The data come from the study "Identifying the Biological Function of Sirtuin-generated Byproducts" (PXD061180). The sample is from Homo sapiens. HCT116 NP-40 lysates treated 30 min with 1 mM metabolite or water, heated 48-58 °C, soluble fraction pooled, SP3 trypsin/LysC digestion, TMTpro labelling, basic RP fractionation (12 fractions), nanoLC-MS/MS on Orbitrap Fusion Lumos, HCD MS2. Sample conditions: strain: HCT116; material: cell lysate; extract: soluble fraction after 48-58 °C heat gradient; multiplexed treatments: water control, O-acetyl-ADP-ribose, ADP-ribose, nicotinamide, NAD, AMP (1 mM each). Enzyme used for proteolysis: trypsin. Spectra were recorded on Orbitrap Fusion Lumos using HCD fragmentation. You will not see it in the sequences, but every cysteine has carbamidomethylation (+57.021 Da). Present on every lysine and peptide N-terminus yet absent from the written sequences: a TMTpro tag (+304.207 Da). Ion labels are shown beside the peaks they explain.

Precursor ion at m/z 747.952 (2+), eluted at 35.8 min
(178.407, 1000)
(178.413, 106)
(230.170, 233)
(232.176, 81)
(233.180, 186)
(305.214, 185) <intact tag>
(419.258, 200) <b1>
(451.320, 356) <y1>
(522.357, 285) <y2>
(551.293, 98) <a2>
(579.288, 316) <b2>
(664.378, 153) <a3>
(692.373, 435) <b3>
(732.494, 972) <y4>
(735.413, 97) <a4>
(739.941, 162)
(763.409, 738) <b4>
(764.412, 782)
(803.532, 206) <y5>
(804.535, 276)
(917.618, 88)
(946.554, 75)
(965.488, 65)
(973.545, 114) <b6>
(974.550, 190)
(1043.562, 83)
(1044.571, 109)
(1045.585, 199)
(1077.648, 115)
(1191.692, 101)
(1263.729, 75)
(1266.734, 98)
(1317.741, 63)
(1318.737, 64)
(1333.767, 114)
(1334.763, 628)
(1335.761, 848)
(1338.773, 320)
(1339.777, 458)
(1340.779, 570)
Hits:
1) NCLAPLAK	almost certain
PTMs: only the fixed ones; Molecular formula: C54[13C]14H117N13[15N]4O17S; Bond coverage: 6 of 7; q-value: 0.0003; Observed mass: 1493.889 Da; Order taken from the database: P5-L6